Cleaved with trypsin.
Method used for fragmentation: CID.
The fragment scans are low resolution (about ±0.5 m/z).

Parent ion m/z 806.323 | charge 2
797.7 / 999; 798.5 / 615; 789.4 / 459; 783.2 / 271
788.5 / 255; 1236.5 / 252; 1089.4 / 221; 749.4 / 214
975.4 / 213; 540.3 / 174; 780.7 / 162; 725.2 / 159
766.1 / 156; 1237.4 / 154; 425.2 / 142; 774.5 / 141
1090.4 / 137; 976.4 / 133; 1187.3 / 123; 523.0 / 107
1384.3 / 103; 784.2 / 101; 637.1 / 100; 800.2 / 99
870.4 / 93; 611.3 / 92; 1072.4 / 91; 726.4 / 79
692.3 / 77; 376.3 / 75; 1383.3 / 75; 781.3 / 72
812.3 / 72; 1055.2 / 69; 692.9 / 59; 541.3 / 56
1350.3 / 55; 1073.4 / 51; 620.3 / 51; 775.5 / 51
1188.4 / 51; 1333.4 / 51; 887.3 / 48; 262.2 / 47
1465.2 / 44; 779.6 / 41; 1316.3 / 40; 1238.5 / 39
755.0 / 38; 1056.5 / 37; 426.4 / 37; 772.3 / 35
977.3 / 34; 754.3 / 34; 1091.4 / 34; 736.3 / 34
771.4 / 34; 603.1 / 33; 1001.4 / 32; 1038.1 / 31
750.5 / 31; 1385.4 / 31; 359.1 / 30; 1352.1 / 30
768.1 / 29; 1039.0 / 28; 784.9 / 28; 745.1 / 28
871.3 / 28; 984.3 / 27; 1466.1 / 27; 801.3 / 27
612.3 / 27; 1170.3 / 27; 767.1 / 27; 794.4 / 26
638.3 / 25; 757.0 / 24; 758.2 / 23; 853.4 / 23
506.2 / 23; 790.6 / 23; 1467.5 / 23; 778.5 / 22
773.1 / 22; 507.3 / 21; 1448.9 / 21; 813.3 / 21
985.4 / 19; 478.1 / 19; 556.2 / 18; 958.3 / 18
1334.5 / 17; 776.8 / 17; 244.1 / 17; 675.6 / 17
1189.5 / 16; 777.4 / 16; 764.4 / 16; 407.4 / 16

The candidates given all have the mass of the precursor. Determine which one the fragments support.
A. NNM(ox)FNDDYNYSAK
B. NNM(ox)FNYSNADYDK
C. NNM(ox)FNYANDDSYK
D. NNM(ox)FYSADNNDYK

It is B, NNM(ox)FNYSNADYDK. Matched b and y ions by option: 11 for A, 22 for B, 14 for C and 13 for D.

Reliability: very strong, 99%
What each peak is:
mz,ion
425.2,y3
540.3,y4
611.3,y5
725.2,y6
812.3,y7
975.4,y8
1089.4,y9
1236.5,y10
692.3,y11++
749.4,y12++
523.0,b4
637.1,b5
800.2,b6
887.3,b7
1001.4,b8
1072.4,b9
1187.3,b10
244.1,y2-H2O
794.4,y7-H2O
958.3,y8-NH3
359.1,b3-NH3
506.2,b4-NH3
783.2,b6-NH3
984.3,b8-NH3
1170.3,b10-NH3
1333.4,b11-NH3
772.3,a6
797.7,precursor-H2O++
541.3,y4 isotope
612.3,y5 isotope
638.3,b5 isotope
784.2,b6-NH3 isotope
801.3,b6 isotope
813.3,y7 isotope
976.4,y8 isotope
985.4,b8-NH3 isotope
1073.4,b9 isotope
1090.4,y9 isotope
1188.4,b10 isotope
1237.4,y10 isotope
1334.5,b11-NH3 isotope